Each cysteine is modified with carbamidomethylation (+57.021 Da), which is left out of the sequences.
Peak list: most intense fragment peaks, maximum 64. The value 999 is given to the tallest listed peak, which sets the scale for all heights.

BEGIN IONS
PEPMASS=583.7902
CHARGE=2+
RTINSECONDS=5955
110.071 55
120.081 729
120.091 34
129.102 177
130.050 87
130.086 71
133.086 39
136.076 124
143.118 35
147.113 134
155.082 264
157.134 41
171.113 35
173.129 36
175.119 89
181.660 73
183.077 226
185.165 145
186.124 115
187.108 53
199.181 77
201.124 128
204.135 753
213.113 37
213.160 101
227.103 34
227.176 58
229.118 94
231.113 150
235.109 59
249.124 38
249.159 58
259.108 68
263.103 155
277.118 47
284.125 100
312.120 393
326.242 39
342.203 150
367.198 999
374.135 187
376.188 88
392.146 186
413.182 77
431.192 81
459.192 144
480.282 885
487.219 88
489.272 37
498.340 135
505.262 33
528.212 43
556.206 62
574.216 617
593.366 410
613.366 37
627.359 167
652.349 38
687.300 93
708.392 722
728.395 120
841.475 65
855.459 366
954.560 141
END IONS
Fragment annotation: y1 at 147.113, y2 at 204.135, y3 at 367.198, y4 at 480.282, y5 at 593.366, y6 at 708.392, y7 at 855.459, b2 at 183.077, b3 at 312.120, b4 at 459.192, b5 at 574.216, b6 at 687.300, y1-H2O at 129.102, y1-NH3 at 130.086, y2-H2O at 186.124, y2-NH3 at 187.108, b5-H2O at 556.206, a2 at 155.082, a3 at 284.125, a4 at 431.192, internal-IL-CO at 199.181, internal-DI-CO at 201.124, internal-IL at 227.176, internal-DI at 229.118, internal-FD-CO at 235.109, internal-EF-CO at 249.124, internal-EF-H2O at 259.108, internal-FD at 263.103, internal-EF at 277.118, internal-DIL at 342.203, internal-EFD-H2O at 374.135, internal-FDI at 376.188, internal-EFD at 392.146, internal-FDIL at 489.272, internal-DILY at 505.262, imm F at 120.081, imm Y at 136.076
Best match: [-17.0265]-QAEFDILYGK
Confidence: high
Elemental formula: C55H79N11O17
Calculated monoisotopic mass: 1165.5655 Da
Error: +0.3 ppm
Share of listed intensity explained: 82%
From protein: Protein RecA (recA, P9WHJ3)
Residues: 698-707
Species: Mycobacterium tuberculosis
Observed mass: 1165.566 Da
Residues whose order the peaks leave open: Q1-A2

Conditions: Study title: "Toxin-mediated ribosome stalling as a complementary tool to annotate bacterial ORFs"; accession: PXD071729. The sample comes from Mycobacterium tuberculosis H37Rv. The protein sample was treated with trypsin for digestion. Source instrument: Orbitrap Eclipse.